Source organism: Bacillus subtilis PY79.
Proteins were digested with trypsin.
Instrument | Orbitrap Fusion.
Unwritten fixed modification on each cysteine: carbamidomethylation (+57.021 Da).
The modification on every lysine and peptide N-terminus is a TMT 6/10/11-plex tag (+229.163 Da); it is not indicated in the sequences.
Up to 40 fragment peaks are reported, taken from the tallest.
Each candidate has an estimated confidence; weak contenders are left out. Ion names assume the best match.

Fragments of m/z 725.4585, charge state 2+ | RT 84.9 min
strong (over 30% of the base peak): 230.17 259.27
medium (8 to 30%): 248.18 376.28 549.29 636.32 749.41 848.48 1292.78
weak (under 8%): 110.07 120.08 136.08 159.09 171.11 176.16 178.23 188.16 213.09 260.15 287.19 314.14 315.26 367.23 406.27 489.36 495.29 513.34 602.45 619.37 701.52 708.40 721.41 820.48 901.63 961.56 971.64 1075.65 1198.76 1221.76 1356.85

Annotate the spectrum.
376.28	y1
489.36	y2
602.45	y3
701.52	y4
901.63	y6
287.19	b1
549.29	b3
636.32	b4
749.41	b5
848.48	b6
961.56	b7
406.27	a2
721.41	a5
820.48	a6
120.08	immonium F
230.17	tag ion

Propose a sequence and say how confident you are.
GFDSIVLLK
Certainty: 0.99

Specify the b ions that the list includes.
b1, b3, b4, b5, b6 and b7.

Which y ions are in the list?
y1, y2, y3, y4 and y6.